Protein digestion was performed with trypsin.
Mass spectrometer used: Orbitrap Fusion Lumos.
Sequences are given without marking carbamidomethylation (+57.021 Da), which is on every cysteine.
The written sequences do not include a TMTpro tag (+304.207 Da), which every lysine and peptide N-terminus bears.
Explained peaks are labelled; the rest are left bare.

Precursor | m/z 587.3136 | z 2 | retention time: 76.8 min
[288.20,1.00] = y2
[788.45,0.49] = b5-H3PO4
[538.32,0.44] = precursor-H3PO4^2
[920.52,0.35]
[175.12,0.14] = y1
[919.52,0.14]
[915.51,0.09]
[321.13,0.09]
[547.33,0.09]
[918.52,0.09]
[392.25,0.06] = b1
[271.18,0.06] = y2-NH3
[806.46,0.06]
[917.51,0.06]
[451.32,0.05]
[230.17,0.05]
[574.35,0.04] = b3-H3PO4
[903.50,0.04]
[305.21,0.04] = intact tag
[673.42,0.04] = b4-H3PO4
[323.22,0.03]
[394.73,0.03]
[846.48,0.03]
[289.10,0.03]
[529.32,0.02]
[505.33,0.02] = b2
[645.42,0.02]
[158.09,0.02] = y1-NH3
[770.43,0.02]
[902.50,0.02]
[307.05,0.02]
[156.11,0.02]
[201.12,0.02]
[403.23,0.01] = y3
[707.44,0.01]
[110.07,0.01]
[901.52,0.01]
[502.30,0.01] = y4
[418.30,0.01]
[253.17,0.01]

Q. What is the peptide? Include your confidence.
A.
- SIS[Phospho]VDIR | very strong